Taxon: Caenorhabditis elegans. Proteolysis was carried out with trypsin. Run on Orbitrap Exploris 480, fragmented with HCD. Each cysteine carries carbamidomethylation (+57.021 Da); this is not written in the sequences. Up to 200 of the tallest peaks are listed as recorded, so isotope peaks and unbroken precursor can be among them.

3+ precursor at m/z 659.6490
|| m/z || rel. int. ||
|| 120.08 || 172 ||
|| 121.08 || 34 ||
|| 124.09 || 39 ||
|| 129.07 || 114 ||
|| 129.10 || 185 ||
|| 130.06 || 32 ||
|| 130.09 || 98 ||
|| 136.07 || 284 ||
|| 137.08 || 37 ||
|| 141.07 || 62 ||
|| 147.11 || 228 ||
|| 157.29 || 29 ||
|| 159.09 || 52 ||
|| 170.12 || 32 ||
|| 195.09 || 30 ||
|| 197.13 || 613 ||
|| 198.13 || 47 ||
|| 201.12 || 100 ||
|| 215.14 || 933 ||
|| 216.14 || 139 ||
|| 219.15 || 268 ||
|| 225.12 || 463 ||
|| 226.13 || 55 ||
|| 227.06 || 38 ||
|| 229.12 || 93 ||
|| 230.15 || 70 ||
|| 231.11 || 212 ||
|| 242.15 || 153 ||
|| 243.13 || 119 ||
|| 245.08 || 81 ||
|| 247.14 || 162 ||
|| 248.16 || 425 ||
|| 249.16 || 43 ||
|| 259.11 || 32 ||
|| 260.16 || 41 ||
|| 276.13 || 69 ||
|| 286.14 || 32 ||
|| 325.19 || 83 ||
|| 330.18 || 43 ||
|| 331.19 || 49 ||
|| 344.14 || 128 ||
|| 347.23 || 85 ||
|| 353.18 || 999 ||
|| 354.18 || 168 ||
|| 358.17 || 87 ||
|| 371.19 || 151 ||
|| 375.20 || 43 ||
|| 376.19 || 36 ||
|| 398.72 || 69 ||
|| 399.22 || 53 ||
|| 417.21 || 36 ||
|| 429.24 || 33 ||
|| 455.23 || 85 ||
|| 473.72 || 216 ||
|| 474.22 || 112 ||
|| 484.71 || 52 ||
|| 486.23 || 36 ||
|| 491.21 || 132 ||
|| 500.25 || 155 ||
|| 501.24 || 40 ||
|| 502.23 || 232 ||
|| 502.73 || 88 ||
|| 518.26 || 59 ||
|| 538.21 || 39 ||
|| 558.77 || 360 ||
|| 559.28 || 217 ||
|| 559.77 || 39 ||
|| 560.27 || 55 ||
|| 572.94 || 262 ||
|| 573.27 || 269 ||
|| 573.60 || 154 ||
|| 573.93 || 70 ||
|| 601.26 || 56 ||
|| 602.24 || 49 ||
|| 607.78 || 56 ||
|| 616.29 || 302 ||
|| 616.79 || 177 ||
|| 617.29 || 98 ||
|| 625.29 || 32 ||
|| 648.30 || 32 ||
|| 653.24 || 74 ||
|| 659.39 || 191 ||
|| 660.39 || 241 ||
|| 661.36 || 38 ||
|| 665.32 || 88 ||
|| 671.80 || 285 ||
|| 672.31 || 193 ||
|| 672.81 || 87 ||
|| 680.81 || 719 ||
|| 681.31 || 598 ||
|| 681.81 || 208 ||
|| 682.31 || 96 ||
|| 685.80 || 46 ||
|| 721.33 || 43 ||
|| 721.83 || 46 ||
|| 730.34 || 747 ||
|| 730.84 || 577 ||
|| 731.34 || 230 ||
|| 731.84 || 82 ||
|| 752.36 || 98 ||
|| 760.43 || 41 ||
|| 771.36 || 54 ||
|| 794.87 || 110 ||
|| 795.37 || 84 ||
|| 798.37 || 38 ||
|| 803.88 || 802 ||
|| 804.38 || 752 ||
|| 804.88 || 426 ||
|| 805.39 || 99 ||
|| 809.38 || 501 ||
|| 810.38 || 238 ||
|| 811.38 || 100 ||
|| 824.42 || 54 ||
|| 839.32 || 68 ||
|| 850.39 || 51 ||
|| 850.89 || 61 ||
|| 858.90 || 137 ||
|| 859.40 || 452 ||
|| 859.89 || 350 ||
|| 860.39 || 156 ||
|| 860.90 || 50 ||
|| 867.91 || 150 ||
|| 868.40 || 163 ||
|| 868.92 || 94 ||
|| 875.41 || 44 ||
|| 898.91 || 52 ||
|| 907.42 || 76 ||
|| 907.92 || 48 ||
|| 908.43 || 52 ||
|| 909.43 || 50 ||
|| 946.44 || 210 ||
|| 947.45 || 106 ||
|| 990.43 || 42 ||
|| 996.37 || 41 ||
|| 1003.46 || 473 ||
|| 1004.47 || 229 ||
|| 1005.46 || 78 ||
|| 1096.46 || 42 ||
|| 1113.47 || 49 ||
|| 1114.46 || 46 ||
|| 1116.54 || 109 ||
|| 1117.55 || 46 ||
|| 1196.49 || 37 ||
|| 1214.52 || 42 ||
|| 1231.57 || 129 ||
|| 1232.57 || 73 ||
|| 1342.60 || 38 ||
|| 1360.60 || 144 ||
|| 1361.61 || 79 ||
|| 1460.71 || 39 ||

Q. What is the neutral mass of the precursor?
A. 1975.925 Da, calculated as (m/z − 1.00728) × 3.

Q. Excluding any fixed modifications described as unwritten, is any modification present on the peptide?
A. None.

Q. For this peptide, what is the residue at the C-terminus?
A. Lysine, i.e. K.

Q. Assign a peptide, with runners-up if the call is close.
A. ELQFVEDIGHGSCGTVTK
Estimated confidence: 99%
Also possible: none found

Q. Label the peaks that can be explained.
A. imm. F (120.08); imm. F isotope (121.08); y1-H2O (129.10); y1-NH3 (130.09); y1 (147.11); internal-GH (195.09); internal-TV (201.12); a2 (215.14); a2 isotope (216.14); internal-FV-CO (219.15); b2-H2O (225.12); b2-H2O isotope (226.13); internal-VE (229.12); y2-H2O (230.15); internal-LQ (242.15); b2 (243.13); internal-ED (245.08); internal-FV (247.14); y2 (248.16); y2 isotope (249.16); internal-QF (276.13); internal-DIG (286.14); internal-VED (344.14); y3 (347.23); b3-H2O (353.18); b3-H2O isotope (354.18); internal-FVE-H2O (358.17); b3 (371.19); internal-QFV (375.20); internal-FVE (376.19); y9(2+) (473.72); y9(2+) isotope (474.22); internal-FVED (491.21); b4-H2O (500.25); y10(2+) (502.23); y10(2+) isotope (502.73); b4 (518.26); y11(2+) (558.77); y11(2+) isotope (559.28); y12-NH3(2+) (607.78); y12(2+) (616.29); y12(2+) isotope (616.79); y12(2+) 2nd isotope (617.29); y6-NH3 (648.30); y6 (665.32); y13-H2O(2+) (671.80); y13-H2O(2+) isotope (672.31); y13-H2O(2+) 2nd isotope (672.81); y13(2+) (680.81); y13(2+) isotope (681.31); y13(2+) 2nd isotope (681.81); y13(2+) 3rd isotope (682.31); y14-H2O(2+) (721.33); y14-NH3(2+) (721.83); y14(2+) (730.34); y14(2+) isotope (730.84); y14(2+) 2nd isotope (731.34); y14(2+) 3rd isotope (731.84); y7 (752.36); y15-H2O(2+) (794.87); y15-H2O(2+) isotope (795.37); y15(2+) (803.88); y15(2+) isotope (804.38); y15(2+) 2nd isotope (804.88); y15(2+) 3rd isotope (805.39); y8 (809.38); y8 isotope (810.38); y8 2nd isotope (811.38); y16-H2O(2+) (858.90); y16-NH3(2+) (859.40); y16-NH3(2+) isotope (859.89); y16-NH3(2+) 2nd isotope (860.39); y16-NH3(2+) 3rd isotope (860.90); y16(2+) (867.91); y9 (946.44); y9 isotope (947.45); y10 (1003.46); y11 (1116.54); y11 isotope (1117.55); y12 (1231.57); y12 isotope (1232.57); y13-H2O (1342.60); y13 (1360.60); y13 isotope (1361.61)

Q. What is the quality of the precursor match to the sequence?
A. m/z (calc) = 659.6509; error = -2.9 ppm.